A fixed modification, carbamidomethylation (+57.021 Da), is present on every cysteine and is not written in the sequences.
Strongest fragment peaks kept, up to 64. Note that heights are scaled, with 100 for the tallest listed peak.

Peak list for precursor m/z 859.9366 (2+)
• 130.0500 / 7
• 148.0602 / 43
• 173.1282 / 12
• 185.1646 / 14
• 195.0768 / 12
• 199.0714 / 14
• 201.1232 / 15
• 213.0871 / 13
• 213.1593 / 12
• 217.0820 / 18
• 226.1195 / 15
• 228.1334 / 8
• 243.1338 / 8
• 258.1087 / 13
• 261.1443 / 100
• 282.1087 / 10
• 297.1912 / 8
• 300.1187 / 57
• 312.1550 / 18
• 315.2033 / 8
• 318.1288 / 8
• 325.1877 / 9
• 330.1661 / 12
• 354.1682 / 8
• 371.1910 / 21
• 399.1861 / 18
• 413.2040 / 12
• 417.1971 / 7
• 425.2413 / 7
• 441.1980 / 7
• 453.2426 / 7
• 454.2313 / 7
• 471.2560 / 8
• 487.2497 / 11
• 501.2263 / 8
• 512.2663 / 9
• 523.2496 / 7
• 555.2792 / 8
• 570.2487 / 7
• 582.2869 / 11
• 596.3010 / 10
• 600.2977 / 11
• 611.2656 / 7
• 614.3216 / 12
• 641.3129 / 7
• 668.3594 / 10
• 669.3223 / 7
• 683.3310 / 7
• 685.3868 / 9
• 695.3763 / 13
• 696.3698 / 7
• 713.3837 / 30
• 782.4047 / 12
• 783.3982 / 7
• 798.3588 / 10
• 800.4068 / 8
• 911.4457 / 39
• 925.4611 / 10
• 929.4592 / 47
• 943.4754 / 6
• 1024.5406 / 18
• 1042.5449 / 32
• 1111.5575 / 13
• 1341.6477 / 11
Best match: VGSVQELSELSETVLE, probability 0.99
Modifications: none | Formula: C73H123N17O30 | Calculated mass: 1717.8622 Da | Mass error: -2.1 ppm | Share of listed intensity explained: 73% | Cleavages seen: 8 of 15 | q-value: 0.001 | From protein: Collagen alpha-3(VI) chain (Col6a3, E9PWQ3) | Position in protein: 1796-1811 | Organism: Mus musculus | Observed mass: 1717.859 Da | Order taken from the database: V1-Q5, S11-V14
Marked peaks:
- 130.05: y1-H2O
- 148.06: y1
- 173.13: LS-CO internal
- 185.16: VL-CO internal
- 199.07: SE-H2O internal
- 201.12: LS internal
- 213.16: VL internal
- 217.08: SE internal
- 226.12: b3-H2O
- 228.13: VQ internal
- 243.13: y2-H2O
- 258.11: QE internal
- 261.14: y2
- 300.12: SET-H2O internal
- 312.16: ELS-H2O internal
- 318.13: SET internal
- 325.19: b4-H2O
- 330.17: ELS internal
- 371.19: QEL internal
- 417.20: SELS internal
- 453.24: b5-H2O
- 454.23: b5-NH3
- 471.26: b5
- 582.29: b6-H2O
- 600.30: b6
- 685.39: a7
- 695.38: b7-H2O
- 713.38: b7
- 782.40: b8-H2O
- 800.41: b8
- 911.45: b9-H2O
- 929.46: b9
- 1024.54: b10-H2O
- 1042.54: b10
- 1111.56: b11-H2O
- 1341.65: b13-H2O

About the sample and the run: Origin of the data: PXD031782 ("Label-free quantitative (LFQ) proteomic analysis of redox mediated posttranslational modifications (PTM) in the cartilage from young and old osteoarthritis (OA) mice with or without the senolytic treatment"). Species sampled: Mus musculus. Experimental condition: strain: C57BL/6; material: knee joint cartilage; health: osteoarthritis (anterior cruciate ligament transection). Digestion enzyme: trypsin. Instrument for these spectra: Q Exactive HF.